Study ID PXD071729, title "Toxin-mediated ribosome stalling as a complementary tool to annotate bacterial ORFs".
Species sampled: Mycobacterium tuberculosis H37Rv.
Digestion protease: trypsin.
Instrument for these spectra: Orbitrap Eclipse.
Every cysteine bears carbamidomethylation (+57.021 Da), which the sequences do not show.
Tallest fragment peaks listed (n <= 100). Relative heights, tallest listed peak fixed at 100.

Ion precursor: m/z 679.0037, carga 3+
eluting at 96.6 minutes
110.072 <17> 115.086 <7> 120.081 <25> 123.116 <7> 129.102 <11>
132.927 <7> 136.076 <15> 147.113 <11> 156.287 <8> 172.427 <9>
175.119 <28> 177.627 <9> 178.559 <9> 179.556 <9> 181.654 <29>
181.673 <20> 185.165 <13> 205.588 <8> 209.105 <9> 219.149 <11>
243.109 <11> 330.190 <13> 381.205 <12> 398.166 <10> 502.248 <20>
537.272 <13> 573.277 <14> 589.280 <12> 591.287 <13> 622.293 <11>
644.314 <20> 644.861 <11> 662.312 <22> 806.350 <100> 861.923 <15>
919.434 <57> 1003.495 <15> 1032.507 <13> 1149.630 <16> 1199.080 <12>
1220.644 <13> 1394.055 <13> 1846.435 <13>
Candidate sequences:
1. TM[Oxidation]VATAAVQNLLGGDEAMAR | 0.90
Formula: C83H143N25O30S2
Precursor error: +0.9 ppm
Bond coverage: 6 of 19
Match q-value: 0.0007
Protein: Possible iron-regulated short-chain dehydrogenase/reductase (Rv3224, O05842)
Position in protein: 194-213
Measured neutral mass: 2033.989 Da
Peak labels: 175.12 = y1 | 573.28 = b6-H2O | 591.29 = b6 | 644.31 = b7-H2O | 662.31 = b7 | 806.35 = y8 | 919.43 = y9 | 1003.50 = b10 | 1032.51 = y10